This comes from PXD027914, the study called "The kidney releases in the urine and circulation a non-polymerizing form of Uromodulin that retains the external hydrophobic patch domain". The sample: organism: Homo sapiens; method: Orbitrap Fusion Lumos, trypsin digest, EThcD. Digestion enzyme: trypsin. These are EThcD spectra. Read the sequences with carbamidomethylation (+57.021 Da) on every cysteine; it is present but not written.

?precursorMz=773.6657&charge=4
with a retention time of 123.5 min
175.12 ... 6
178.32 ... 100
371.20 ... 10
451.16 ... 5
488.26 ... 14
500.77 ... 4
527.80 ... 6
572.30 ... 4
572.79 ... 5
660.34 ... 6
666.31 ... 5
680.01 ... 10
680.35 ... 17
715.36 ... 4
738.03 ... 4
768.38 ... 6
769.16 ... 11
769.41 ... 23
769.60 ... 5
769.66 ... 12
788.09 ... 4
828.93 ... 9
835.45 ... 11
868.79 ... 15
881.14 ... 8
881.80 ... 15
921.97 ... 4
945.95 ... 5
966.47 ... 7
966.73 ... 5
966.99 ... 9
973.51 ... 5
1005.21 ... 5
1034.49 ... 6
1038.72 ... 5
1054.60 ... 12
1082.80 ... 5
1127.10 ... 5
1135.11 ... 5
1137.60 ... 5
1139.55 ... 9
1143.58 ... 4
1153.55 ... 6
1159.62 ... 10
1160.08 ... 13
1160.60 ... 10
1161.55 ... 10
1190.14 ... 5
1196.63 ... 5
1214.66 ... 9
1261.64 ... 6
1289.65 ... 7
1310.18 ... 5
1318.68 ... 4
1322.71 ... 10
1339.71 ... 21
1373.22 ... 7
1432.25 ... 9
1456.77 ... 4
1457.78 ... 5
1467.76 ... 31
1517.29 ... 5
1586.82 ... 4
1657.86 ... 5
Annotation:
* 175.12 = y1
* 488.26 = y5
* 660.34 = y7
* 1054.60 = y11
* 527.80 = y11++
* 715.36 = z8
* 1322.71 = z14
* 881.80 = z26+++
* 666.31 = c6
* 1034.49 = c9
* 1456.77 = c13
* 828.93 = c15++
* 1339.71 = c26++
* 1432.25 = c28++
* 1467.76 = c29++
* 1135.11 = y23-H2O++
* 769.16 = parent-H2O++++
* 769.41 = parent-NH3++++
* 769.66 = parent-NH3++++ isotope
* 1457.78 = c13 isotope
Peptide call: M[Oxidation]IATSERPDIPVIEANANVPLLAATGNAAR (confidence 90%)
Mods: oxidation on M1 | Molecular formula: C132H223N39O44S | Theoretical neutral mass: 3090.6132 Da | Mass error: +6.6 ppm | Explained intensity: 35% | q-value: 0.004 | Stretches of unproven order: M1-T4, S5-E6, R7-D9, I10-I13, E14-A15, A17-V19, P20-L22, A24-T25, N27-A28